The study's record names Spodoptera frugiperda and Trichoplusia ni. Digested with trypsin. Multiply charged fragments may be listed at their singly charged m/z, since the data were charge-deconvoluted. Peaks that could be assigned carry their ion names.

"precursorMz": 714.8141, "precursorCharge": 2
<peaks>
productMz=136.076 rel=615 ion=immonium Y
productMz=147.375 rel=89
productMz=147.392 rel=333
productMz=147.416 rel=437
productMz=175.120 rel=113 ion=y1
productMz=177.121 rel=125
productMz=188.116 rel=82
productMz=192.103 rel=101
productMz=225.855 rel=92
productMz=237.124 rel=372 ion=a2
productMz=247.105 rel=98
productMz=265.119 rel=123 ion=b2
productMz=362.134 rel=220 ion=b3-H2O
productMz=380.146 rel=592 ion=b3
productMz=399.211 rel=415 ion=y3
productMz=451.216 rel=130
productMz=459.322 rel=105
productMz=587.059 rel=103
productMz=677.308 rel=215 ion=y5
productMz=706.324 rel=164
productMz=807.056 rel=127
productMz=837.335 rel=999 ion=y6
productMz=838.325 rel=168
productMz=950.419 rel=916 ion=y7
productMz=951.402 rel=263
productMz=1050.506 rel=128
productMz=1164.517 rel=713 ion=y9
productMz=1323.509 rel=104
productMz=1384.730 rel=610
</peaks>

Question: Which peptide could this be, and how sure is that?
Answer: YTDVLC[Carbamidomethyl]YDHSR
Conf.: confident, 99%